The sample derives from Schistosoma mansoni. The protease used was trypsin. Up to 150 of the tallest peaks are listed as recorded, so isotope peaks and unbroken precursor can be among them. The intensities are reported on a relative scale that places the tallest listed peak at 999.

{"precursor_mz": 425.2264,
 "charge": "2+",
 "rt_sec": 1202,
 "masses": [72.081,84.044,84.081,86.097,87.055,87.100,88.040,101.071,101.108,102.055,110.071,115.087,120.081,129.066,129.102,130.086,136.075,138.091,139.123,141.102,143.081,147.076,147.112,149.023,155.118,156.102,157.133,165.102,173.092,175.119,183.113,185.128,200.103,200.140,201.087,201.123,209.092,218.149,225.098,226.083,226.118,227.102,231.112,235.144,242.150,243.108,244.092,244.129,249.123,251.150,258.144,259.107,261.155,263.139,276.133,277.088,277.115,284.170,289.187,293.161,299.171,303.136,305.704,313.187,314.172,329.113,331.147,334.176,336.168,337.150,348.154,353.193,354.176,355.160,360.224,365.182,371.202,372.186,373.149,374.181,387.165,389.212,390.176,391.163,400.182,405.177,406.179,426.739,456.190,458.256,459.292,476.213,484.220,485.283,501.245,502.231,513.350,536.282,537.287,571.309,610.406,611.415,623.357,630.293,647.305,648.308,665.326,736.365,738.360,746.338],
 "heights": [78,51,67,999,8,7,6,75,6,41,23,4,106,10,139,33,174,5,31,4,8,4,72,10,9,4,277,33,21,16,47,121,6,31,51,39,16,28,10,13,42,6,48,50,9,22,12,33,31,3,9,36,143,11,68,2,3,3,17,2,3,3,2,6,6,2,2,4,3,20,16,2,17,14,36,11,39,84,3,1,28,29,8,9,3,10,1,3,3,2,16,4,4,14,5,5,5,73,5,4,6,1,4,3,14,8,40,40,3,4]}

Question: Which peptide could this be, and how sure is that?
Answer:
- LAEFQNK | 99%

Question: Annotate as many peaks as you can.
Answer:
imm(L/I) 86.097
a(2) 157.133
y(2) 261.155
y(1)-H2O 129.102
b(2) 185.128
imm(F) 120.081
y(3)-NH3 372.186
imm(Q) 101.071
y(4) 536.282
y(1) 147.112
int FQ 276.133
imm(K-NH3) 84.081
imm(E-H2O) 84.044
int AE 201.087
imm(E) 102.055
y(5) 665.326
y(6) 736.365
y(3)-H2O 371.202
y(2)-NH3 244.129
y(1)-NH3 130.086
y(3) 389.212
int EFQ-H2O 387.165
int QN 243.108
int AE-CO 173.092
int AEF 348.154
int EFQ 405.177
int FQN 390.176
imm(N) 87.055
imm(L/I) 13C 87.100
b(3) 314.172
imm(K) 101.108
y(4) 13C 537.287
int AEFQ 476.213
int EFQ 13C 406.179

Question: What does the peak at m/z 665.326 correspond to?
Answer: m/z 665.326 corresponds to y(5), i.e. the last 5 residues (EFQNK), charge 1+.